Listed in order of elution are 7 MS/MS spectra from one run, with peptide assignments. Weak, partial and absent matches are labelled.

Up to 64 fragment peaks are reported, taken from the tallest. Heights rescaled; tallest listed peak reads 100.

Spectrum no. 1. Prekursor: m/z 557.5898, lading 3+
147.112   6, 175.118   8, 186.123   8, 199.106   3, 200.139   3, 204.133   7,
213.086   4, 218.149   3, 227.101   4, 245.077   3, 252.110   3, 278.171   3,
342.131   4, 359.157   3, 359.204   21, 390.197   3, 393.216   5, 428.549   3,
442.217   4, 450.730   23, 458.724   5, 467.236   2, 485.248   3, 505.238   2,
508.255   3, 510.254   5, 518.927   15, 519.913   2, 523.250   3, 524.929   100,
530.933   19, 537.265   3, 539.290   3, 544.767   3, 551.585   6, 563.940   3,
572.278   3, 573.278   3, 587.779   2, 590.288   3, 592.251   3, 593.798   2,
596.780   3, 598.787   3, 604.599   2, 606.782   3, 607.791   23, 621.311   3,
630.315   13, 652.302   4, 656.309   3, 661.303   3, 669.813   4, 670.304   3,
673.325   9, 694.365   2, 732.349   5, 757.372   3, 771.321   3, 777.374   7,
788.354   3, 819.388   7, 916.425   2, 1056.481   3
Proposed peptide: RRLETEDTSGS[+79.9663]PSR
Reliability: confident
Could also be: none
Peak labels: y1 175.118, ED internal 245.077, b4 2+ 278.171, y3 359.204, b6 2+ 393.216, b7-NH3 2+ 442.217, b7 2+ 450.730, y5-H3PO4 485.248, parent-H3PO4 3+ 524.929, b9 2+ 544.767, parent-H2O 3+ 551.585, y6-H3PO4 572.278, b10 2+ 573.278, b11-H3PO4 2+ 607.791, b12-H3PO4 2+ 656.309, y7-H3PO4 673.325, y8-H3PO4 788.354

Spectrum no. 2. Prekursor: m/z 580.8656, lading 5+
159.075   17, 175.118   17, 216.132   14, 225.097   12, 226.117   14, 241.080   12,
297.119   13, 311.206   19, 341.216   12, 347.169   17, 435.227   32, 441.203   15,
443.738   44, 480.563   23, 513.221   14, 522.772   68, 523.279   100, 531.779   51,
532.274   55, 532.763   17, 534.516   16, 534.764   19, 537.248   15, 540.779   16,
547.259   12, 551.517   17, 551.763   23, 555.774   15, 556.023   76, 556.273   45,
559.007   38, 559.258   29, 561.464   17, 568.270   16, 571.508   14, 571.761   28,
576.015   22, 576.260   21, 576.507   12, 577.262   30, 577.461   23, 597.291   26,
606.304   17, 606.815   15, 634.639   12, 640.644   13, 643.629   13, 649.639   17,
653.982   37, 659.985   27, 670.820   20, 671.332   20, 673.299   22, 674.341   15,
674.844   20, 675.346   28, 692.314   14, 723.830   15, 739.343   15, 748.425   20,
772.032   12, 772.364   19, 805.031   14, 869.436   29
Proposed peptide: HSY[+79.9663]TPTTSRSPQHFHRPGNEPSSGR
Reliability: possible
Could also be: HSYT[+79.9663]PTTSRSPQHFHRPGNEPSSGR (unlikely)
Peak labels for the first candidate: y1 175.118, b2 225.097, y15 3+ 568.270, parent-H2O 5+ 577.262, parent-NH3 5+ 577.461, y11 2+ 597.291, y12 2+ 670.820, y13 2+ 739.343

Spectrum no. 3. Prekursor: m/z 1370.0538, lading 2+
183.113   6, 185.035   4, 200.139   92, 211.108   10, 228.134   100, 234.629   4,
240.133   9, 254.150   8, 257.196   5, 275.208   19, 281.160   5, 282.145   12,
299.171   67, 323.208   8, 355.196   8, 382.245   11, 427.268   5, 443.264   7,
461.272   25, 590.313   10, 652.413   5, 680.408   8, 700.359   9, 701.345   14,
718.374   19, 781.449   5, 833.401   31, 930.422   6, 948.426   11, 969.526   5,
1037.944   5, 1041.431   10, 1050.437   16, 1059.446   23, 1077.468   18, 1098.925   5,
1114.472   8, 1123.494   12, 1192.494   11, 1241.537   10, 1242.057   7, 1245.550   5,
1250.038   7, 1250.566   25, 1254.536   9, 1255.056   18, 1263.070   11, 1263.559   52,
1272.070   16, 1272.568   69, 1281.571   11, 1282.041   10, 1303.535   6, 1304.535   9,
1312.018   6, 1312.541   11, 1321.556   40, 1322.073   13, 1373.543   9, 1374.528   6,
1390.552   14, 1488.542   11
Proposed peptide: NLAKPGVTSTS[+79.9663]DS[+79.9663]EDEDDQEGEKK
Reliability: possible
Could also be: NLAKPGVTS[+79.9663]TSDS[+79.9663]EDEDDQEGEKK (unlikely); NLAKPGVTST[+79.9663]SDS[+79.9663]EDEDDQEGEKK (unlikely)
Peak labels for the first candidate: a2 200.139, b2-NH3 211.108, b2 228.134, PGV internal 254.150, y2-H2O 257.196, y2 275.208, b3-H2O 281.160, b3-NH3 282.145, b3 299.171, PGVT internal 355.196, KPGV internal 382.245, b4 427.268, y4-H2O 443.264, y4 461.272, y5 590.313, a7 652.413, b7 680.408, y6-H2O 700.359, y6-NH3 701.345, y6 718.374, b8 781.449, y7 833.401, y8-H2O 930.422, y8 948.426, b10 969.526, y9 1077.468, y10 1192.494, y11-H2O 1303.535, y11-H2O iso1 1304.535, y12-H3PO4 1390.552, y12 1488.542

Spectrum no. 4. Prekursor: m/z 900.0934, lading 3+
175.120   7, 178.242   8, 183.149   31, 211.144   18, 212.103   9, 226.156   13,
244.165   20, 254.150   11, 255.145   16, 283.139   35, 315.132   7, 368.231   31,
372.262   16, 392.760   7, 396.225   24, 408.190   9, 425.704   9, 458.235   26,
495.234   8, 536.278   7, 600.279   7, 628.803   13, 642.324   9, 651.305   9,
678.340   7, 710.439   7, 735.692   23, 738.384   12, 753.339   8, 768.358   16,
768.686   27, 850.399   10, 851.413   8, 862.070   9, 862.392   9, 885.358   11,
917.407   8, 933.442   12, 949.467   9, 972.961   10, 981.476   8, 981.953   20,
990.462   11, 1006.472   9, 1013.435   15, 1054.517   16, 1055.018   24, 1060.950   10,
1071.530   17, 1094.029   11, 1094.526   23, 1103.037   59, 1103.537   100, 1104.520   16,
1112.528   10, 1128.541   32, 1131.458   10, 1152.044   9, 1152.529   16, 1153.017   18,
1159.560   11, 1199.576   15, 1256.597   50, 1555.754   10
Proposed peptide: GGAPLPPS[+79.9663]GSKDQAVGAGGEFGGHDKPK
Reliability: possible
Could also be: GGAPLPPSGS[+79.9663]KDQAVGAGGEFGGHDKPK (possible)
Peak labels for the first candidate: y2-H2O 226.156, y2 244.165, a4 255.145, b4 283.139, DQA internal 315.132, a5 368.231, y3 372.262, b5 396.225, y13 2+ 628.803, y14 2+ 678.340, y7 738.384, y22-H3PO4 2+ 1054.517, y22-H3PO4 2+ iso1 1055.018, y10 1071.530, y23-H3PO4 2+ 1103.037, y23-H3PO4 2+ iso1 1103.537, y11 1128.541, y23 2+ 1152.044, y24-H3PO4 2+ 1159.560, y12 1199.576, y13 1256.597

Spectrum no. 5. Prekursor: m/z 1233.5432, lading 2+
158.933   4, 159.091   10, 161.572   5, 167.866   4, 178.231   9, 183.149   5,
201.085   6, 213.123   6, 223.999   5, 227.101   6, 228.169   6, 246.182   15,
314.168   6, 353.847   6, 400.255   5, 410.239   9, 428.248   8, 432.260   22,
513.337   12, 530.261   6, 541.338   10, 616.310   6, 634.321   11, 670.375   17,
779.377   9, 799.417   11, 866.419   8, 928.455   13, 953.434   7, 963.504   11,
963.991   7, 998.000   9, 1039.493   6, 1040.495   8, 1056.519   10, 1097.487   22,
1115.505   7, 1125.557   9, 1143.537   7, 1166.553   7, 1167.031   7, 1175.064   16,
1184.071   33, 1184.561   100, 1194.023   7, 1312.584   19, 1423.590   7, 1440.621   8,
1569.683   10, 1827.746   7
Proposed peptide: KVAELEEEQSQGSSS[+79.9663]YSDWVK
Reliability: unlikely
Could also be: KVAELEEEQSQGSSSYS[+79.9663]DWVK (unlikely); KVAELEEEQSQGSS[+79.9663]SYSDWVK (unlikely); KVAELEEEQSQGS[+79.9663]SSYSDWVK (unlikely)
Peak labels for the first candidate: imm. W 159.091, AE internal 201.085, b2 228.169, y2 246.182, AEL internal 314.168, a4 400.255, b4-H2O 410.239, b4 428.248, y3 432.260, a5 513.337, y4-NH3 530.261, b5 541.338, y5-H2O 616.310, y5 634.321, b6 670.375, y6-H2O 779.377, b7 799.417, y7-H3PO4 866.419, b8 928.455, y8-H3PO4 953.434, b9-NH3 1039.493, b9 1056.519, y10-H3PO4 1097.487, b10-H2O 1125.557, b10 1143.537, parent-H3PO4 2+ 1184.561, y12-H3PO4 1312.584, y13-H3PO4 1440.621, y14-H3PO4 1569.683, y16-H3PO4 1827.746

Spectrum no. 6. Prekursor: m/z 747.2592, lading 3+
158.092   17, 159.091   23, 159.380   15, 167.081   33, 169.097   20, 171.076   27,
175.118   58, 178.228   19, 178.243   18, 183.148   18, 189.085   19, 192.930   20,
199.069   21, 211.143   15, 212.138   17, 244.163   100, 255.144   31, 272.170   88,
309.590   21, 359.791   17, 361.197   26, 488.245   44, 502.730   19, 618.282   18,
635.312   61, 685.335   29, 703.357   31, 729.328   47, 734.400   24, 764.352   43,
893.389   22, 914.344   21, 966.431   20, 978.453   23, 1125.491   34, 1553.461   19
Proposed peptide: ESYS[+79.9663]DSMHS[+79.9663]YEEFSEPR
Reliability: unlikely
Could also be: ES[+79.9663]YSDSMHS[+79.9663]YEEFSEPR (unlikely); ESYSDS[+79.9663]MHS[+79.9663]YEEFSEPR (unlikely); ESY[+79.9663]SDSMHS[+79.9663]YEEFSEPR (unlikely)
Peak labels for the first candidate: y1-NH3 158.092, y1 175.118, a2 189.085, b2-H2O 199.069, y2-NH3 255.144, y2 272.170, y4 488.245, y5-NH3 618.282, y5 635.312, y6 764.352, y7 893.389

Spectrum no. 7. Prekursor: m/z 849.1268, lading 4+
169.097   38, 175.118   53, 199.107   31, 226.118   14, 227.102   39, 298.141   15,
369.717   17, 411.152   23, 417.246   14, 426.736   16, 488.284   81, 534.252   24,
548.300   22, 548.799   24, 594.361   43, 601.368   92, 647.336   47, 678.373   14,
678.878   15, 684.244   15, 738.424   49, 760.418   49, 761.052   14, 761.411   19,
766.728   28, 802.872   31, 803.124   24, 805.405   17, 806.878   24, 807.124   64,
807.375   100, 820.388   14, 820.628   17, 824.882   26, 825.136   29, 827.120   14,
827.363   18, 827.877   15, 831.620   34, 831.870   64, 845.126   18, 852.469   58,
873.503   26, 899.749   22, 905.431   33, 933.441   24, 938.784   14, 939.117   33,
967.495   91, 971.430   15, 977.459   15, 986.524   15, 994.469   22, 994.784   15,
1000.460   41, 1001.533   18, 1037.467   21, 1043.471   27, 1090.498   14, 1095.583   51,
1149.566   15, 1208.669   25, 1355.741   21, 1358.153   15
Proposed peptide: APES[+79.9663]DTGDEDQDQERDAVFLKDNHLAIER
Reliability: possible
Could also be: APESDT[+79.9663]GDEDQDQERDAVFLKDNHLAIER (unlikely)
Peak labels for the first candidate: b2 169.097, y1 175.118, b3 298.141, y6 2+ 369.717, y3 417.246, y7 2+ 426.736, y4 488.284, y9 2+ 548.300, y9 2+ iso1 548.799, y5 601.368, y11 2+ 678.373, y11 2+ iso1 678.878, y6 738.424, y7 852.469, y24 3+ 938.784, y24 3+ iso1 939.117, y8 967.495, y9 1095.583, y10 1208.669, y11 1355.741

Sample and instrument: Material from Mus musculus was analysed. Recorded for this sample: strain: C57; material: sensorimotor cortex homogenate; treatment: alpha-synuclein preformed fibrils; time: 3 months post-injection; extract: phosphopeptide enrichment (PolyMAC). Digest: trypsin. The instrument in this experiment was Orbitrap Fusion Lumos; ions were fragmented by HCD.